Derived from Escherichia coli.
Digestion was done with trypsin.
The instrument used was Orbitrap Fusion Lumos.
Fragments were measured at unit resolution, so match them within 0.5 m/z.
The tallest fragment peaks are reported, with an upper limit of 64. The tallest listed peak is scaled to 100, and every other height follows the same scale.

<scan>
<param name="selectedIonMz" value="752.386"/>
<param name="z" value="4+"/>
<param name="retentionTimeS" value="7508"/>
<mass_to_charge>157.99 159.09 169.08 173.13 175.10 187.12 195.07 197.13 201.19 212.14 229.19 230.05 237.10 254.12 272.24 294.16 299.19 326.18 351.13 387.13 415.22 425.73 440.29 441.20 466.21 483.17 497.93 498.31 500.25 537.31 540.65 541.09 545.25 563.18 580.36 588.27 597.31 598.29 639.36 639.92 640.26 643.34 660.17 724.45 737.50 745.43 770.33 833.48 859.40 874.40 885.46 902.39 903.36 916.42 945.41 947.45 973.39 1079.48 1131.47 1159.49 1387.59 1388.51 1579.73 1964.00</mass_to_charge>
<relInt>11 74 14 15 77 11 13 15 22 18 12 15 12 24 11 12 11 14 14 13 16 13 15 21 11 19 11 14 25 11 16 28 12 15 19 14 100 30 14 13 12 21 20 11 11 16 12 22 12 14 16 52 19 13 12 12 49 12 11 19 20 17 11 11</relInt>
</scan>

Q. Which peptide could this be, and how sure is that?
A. LC(+57.02)DRDIEAWLDEGRLSINPRPPVER (secure)

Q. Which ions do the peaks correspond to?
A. y1-17 = 157.99, imm W = 159.09, y1 = 175.10, b3^2 = 195.07, y5^2 = 299.19, b6^2 = 387.13, y7^2 = 425.73, y4-17 or y8^2 = 483.17, y13^3 = 497.93, y4 = 500.25, y14^3 = 540.65, b4 = 545.25, b9^2 or y5-17 = 580.36, y5 = 597.31, y5 M+1 = 598.29, y11^2 = 639.36, b5 = 660.17, y7-17 = 833.48, y15-17^2 or y15-18^2 = 859.40, a7 = 874.40, b7 = 902.39, b7 M+1 = 903.36, a8 = 945.41, y8-17 = 947.45, b8 = 973.39, b18^2 = 1079.48, a9 = 1131.47, b9 = 1159.49, b11 = 1387.59, b11 M+1 = 1388.51

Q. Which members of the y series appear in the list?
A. y1, y4, y5, y7, y11, y13 and y14.

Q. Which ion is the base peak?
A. Peak at m/z 597.31, assigned y5: the last 5 residues (PPVER), charge 1+.

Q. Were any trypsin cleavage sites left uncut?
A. The chain stayed uncut after R4 and R14, which makes 2.

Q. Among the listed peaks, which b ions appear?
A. b3, b4, b5, b6, b7, b8, b9, b11 and b18.